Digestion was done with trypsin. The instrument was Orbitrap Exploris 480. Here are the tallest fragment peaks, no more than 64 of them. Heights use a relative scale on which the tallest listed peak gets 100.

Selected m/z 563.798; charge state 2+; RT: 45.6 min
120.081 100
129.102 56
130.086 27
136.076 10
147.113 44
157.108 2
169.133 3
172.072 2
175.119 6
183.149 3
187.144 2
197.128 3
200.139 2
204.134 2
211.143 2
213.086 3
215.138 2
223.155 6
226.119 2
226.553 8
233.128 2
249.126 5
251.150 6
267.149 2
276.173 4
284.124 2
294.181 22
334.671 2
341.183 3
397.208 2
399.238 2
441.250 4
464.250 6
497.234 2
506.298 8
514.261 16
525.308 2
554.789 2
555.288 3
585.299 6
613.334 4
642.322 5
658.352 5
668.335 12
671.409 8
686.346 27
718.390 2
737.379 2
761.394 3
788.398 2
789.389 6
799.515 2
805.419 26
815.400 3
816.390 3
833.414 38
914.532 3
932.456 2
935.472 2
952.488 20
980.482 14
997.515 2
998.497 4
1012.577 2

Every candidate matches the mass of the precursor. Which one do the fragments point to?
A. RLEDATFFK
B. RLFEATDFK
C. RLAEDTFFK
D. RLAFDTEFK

Result: A, RLEDATFFK. For the b and y ions, the match counts are 10 for A, 5 for B, 7 for C and 4 for D.

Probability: 99%
Matched peaks: y1 (147.113); y2 (294.181); y3 (441.250); y5 (613.334); b3 (399.238); b4 (514.261); b5 (585.299); b6 (686.346); b7 (833.414); b8 (980.482); y1-H2O (129.102); y1-NH3 (130.086); y2-H2O (276.173); b4-NH3 (497.234); b6-H2O (668.335); b6-H2O(2+) (334.671); b7-H2O (815.400); b7-NH3 (816.390); a6 (658.352); a7 (805.419); a8 (952.488); prec-H2O(2+) (554.789); prec-NH3(2+) (555.288); F immonium (120.081)